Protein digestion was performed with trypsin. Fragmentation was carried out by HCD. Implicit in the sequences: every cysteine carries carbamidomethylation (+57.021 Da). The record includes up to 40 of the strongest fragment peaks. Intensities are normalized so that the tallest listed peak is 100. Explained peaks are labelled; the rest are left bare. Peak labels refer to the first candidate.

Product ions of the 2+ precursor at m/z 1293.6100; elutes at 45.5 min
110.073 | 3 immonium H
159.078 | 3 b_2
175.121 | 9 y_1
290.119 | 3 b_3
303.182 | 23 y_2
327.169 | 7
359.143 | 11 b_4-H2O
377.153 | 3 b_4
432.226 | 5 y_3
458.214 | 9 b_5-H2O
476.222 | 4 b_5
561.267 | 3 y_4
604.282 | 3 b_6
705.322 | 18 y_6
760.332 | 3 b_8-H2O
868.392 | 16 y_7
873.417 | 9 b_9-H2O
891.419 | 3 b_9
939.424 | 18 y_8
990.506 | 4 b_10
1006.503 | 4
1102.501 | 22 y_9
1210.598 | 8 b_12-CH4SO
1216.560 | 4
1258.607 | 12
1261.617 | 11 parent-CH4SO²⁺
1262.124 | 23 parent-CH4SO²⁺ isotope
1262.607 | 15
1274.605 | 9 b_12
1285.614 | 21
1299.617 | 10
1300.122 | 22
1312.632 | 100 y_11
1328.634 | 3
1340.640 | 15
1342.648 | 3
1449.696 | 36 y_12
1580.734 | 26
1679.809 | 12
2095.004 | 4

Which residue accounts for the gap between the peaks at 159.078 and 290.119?
It works out to 131.041, which fits methionine (M) (residue mass 131.040).

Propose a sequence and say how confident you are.
SAMSVQSSLVM[Oxidation]HPIYAYGSEEQR - 0.99

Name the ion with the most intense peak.
m/z 1312.632 corresponds to y_11, i.e. the last 11 residues (PIYAYGSEEQR), charge 1+.